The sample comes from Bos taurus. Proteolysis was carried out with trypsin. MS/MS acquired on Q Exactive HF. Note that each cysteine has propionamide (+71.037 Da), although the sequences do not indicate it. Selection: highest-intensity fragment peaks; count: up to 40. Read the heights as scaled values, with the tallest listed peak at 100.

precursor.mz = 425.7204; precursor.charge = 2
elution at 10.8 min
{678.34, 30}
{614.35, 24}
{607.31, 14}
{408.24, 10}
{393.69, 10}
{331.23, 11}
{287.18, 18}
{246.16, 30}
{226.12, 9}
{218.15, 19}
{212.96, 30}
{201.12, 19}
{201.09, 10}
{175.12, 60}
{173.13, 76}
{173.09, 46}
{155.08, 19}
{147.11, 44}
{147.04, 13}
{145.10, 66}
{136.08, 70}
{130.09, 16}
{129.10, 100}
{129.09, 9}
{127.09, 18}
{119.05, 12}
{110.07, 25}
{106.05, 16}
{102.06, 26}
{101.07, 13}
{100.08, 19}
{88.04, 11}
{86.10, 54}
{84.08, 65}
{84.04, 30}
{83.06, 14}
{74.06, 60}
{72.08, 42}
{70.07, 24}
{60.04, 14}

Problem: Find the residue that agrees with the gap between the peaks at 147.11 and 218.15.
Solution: The distance between the peaks is 71.04, which fits the residue mass of alanine (A), 71.04.

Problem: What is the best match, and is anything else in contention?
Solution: ATAM(ox)EIAK
Estimated confidence: 99%

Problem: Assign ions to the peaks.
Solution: 74.06 -> T immonium, 84.04 -> E-H2O immonium, 84.08 -> K-NH3 immonium, 86.10 -> L/I immonium, 102.06 -> E immonium, 129.10 -> y1-H2O, 130.09 -> y1-NH3, 145.10 -> a2, 147.11 -> y1, 155.08 -> b2-H2O, 173.09 -> b2, 201.12 -> y2-NH3, 218.15 -> y2, 226.12 -> b3-H2O, 331.23 -> y3, 607.31 -> y5, 614.35 -> y6-CH4SO, 678.34 -> y6

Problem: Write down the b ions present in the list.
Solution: b2.

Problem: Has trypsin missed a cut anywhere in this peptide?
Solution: Missed sites: 0.

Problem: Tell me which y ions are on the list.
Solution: y1, y2, y3, y5 and y6.

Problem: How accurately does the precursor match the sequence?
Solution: The computed m/z is 425.7206; the error is therefore -0.4 ppm.